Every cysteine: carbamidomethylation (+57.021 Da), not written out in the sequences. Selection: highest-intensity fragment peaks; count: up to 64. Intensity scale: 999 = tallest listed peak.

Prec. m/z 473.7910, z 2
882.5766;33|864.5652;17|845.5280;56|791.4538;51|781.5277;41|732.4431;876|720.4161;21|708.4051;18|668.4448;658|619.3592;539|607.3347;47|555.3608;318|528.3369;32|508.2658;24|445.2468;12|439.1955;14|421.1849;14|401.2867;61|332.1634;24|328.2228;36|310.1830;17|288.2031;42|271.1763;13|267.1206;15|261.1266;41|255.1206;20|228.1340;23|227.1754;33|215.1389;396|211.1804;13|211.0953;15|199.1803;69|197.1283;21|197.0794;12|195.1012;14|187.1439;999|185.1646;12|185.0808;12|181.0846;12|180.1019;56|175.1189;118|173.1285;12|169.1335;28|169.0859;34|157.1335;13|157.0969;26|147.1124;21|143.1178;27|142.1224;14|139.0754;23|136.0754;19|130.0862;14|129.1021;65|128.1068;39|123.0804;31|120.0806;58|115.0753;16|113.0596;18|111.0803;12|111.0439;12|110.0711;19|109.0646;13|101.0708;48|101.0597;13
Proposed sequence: TLIM[+15.9949]ALLR
Assignment confidence: confident
Competing matches: -
Bonds covered: 6 of 7
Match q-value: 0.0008
Ion assignments: 175.1189 y_1; 288.2031 y_2; 401.2867 y_3; 619.3592 y_5; 310.1830 y_5²⁺; 732.4431 y_6; 845.5280 y_7; 215.1389 b_2; 328.2228 b_3; 271.1763 y_2-NH3; 555.3608 y_5-CH4SO; 668.4448 y_6-CH4SO; 781.5277 y_7-CH4SO; 197.1283 b_2-H2O; 187.1439 a_2; 199.1803 int. LI-CO; 227.1754 int. LI; 261.1266 int. IM[+15.9949]; 332.1634 int. IM[+15.9949]A; 445.2468 int. LIM[+15.9949]A

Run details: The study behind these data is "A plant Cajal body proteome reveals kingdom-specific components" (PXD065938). Taxon: Nicotiana benthamiana. Recorded for this sample: material: leaf nuclear fractions and isolated Cajal bodies; extract: fluorescence-activated sorted nuclei and particles, crosslink reversed; method: label-free, Orbitrap Exploris 480, top20 HCD; pooled peak list. Proteins were subjected to digestion with trypsin. The software merged each recognised isotope cluster into one peak at charge 1.